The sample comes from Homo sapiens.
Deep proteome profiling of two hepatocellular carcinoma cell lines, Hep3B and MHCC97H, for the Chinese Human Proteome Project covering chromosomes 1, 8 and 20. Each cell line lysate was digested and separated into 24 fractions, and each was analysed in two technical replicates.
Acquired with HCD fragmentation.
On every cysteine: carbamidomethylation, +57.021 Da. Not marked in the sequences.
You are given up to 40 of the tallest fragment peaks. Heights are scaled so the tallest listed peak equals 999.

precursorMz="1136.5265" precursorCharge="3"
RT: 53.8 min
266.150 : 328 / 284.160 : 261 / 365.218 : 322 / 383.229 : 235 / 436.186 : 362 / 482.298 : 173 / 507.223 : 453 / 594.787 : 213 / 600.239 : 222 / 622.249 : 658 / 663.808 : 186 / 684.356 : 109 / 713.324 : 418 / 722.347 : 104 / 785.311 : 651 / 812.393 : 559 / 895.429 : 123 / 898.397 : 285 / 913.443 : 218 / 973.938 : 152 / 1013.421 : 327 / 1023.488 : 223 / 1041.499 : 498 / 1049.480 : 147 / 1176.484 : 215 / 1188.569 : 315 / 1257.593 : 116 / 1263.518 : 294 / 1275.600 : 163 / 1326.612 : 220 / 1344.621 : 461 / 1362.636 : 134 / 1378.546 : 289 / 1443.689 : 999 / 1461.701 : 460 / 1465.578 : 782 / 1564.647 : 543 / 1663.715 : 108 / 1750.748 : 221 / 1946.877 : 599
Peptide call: DAFEHIVTQFSSVPVSVVSDSYDIYN[Deamidated]ACEK
Probability correct: 0.99
Theoretical neutral mass: 3406.5551 Da
Mass error: +0.7 ppm
Share of listed intensity explained: 91%
Cleavages seen: 22 of 29
From protein: Nicotinamide phosphoribosyltransferase (NAMPT, P43490)
Organism: Homo sapiens
Residues the ladder does not order: D1-H5, P14-V15, C28-K30
Interpreted peaks: {"266.150": "int(SVP-H2O)", "284.160": "int(SVP)", "383.229": "int(SVPV)", "436.186": "y3", "482.298": "int(PVSVV)", "507.223": "y4", "594.787": "b10^2+", "600.239": "b5", "622.249": "y5", "713.324": "b6", "722.347": "b13-H2O^2+", "785.311": "y6", "812.393": "b7", "895.429": "b8-H2O", "898.397": "y7", "913.443": "b8", "973.938": "y17^2+", "1013.421": "y8", "1041.499": "b9", "1176.484": "y9", "1188.569": "b10", "1257.593": "b11-H2O", "1263.518": "y10", "1275.600": "b11", "1344.621": "b12-H2O", "1362.636": "b12", "1378.546": "y11", "1443.689": "b13-H2O", "1461.701": "b13", "1465.578": "y12", "1564.647": "y13", "1663.715": "y14", "1750.748": "y15", "1946.877": "y17"}